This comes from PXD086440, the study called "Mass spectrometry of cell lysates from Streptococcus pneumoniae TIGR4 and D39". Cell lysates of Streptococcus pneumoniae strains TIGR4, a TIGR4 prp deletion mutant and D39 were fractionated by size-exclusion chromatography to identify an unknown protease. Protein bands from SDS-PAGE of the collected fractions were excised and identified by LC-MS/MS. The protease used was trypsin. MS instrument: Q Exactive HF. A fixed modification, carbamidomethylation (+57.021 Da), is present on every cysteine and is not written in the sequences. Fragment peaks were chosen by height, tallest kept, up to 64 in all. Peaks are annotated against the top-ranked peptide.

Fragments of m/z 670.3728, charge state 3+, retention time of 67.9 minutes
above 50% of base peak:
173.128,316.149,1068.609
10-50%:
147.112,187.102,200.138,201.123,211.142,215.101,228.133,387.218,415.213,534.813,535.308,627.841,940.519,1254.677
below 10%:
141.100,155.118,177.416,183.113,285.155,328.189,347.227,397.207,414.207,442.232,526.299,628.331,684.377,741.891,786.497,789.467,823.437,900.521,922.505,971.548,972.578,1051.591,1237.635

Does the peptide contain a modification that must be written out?
No reportable modification.

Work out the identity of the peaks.
147.112 y1 | 347.227 y3 | 900.521 y8 | 971.548 y9 | 1068.609 y10 | 534.813 y10++ | 1254.677 y12 | 627.841 y12++ | 684.377 y13++ | 201.123 b2 | 316.149 b3 | 415.213 b4 | 1051.591 y10-NH3 | 526.299 y10-NH3++ | 1237.635 y12-NH3 | 183.113 b2-H2O | 397.207 b4-H2O | 823.437 b16-NH3++ | 173.128 a2 | 387.218 a4 | 200.138 int(LN-CO) | 215.101 int(DV) | 228.133 int(LN) | 285.155 int(NIG)

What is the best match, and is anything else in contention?
SIDVLNIGEPANSRPVTVK, near certain, 99%

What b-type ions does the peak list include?
b2, b3 and b4.

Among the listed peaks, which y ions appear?
y1, y3, y8, y9, y10, y12 and y13.

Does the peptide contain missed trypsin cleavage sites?
There are none.

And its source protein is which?
Mannose-6-phosphate isomerase (manA, A0A0H2UPF1, Streptococcus pneumoniae), residues 212 to 230.